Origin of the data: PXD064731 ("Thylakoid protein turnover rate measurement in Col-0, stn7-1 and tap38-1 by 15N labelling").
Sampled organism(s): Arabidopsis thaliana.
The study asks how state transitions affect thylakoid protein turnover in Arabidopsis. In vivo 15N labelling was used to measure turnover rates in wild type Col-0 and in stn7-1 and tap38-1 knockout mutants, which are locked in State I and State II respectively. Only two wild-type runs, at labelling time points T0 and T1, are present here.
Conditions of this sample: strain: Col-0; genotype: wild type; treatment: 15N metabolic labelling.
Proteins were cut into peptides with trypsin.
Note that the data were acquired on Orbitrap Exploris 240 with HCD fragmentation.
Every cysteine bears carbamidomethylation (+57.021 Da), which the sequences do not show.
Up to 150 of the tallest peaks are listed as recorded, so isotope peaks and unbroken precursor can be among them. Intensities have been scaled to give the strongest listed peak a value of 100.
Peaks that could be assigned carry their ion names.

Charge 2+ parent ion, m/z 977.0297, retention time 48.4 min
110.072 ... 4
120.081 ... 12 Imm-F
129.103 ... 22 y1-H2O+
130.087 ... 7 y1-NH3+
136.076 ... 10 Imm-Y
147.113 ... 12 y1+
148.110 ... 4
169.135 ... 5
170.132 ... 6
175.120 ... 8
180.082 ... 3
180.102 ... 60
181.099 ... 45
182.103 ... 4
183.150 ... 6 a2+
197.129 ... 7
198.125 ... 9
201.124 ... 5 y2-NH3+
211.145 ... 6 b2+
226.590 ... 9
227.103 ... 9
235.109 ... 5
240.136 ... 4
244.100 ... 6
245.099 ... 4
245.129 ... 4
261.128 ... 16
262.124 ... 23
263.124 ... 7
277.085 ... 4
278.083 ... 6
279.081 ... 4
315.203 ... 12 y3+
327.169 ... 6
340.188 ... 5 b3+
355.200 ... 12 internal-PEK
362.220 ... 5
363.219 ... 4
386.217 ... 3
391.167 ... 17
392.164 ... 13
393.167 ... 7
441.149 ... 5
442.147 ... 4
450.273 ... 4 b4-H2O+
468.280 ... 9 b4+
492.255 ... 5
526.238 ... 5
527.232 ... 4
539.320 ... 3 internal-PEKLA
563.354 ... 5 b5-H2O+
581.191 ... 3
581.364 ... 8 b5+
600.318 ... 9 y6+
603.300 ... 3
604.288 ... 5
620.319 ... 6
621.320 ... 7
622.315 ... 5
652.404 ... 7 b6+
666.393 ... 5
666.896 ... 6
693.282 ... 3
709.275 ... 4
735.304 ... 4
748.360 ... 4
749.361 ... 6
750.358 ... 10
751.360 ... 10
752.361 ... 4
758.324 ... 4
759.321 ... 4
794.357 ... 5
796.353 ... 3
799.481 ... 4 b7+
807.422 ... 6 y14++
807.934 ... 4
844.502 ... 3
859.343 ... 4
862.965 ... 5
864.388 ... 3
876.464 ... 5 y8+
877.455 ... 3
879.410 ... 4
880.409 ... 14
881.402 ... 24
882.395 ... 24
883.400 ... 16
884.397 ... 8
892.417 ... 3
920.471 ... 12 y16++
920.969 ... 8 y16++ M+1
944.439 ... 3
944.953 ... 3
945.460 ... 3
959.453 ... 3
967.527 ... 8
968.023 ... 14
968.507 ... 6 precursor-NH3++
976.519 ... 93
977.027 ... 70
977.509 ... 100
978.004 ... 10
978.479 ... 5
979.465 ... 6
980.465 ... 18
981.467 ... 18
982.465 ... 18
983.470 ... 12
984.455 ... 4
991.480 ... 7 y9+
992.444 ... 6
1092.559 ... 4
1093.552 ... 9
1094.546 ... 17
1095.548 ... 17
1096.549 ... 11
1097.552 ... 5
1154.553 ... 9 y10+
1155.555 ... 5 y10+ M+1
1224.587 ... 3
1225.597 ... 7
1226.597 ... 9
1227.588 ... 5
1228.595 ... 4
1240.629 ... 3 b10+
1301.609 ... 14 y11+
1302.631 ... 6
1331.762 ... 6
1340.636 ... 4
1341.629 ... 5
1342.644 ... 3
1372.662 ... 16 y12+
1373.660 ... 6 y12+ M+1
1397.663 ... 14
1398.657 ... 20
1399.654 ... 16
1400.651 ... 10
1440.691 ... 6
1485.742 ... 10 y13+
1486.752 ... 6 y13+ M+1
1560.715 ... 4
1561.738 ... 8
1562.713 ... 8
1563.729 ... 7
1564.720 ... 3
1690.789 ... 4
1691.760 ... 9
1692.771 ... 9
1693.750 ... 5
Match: IPEKLAFYDYIGNNPAK - 90%
PTMs: none
Theoretical neutral mass: 1952.0044 Da
Error: +20.7 ppm
Bonds covered: 13 of 16
Source protein: Photosystem II CP47 reaction center protein (psbB, P56777)
Location: 305-321
Measured neutral mass: 1952.045 Da